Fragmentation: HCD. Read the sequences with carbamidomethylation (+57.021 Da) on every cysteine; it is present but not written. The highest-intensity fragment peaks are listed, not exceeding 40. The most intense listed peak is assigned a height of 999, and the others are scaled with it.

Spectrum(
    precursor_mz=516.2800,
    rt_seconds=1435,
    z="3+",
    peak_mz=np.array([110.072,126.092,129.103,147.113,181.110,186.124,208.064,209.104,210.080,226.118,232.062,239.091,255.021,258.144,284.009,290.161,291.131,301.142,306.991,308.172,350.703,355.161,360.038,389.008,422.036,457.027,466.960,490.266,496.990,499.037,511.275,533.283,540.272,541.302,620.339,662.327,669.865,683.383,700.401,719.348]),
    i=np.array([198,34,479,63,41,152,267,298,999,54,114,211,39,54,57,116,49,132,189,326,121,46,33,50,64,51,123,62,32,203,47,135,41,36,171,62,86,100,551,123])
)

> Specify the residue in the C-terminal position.
K, lysine.

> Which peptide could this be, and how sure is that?
HAVPQEGKPITNQK
Match probability: 90%
Alternatives: none found

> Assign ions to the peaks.
110.072 is Imm-H, 129.103 is y1-H2O, 147.113 is y1, 181.110 is a2, 186.124 is internal GK, 209.104 is b2, 226.118 is internal PQ, 258.144 is y2-NH3, 290.161 is b3-H2O, 308.172 is b3, 350.703 is y6 2+, 355.161 is internal PQE, 490.266 is y4, 533.283 is b5, 620.339 is y11 2+, 662.327 is b6, 700.401 is y6, 719.348 is b7

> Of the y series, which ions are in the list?
y1, y4, y6 and y11.

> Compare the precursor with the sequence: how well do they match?
The mass error is -5.3 ppm, as the calculated m/z is 516.2827.

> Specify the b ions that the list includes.
b2, b3, b5, b6 and b7.

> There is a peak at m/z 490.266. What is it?
m/z 490.266 is identified as y4, representing the last 4 residues (TNQK), charge 1+.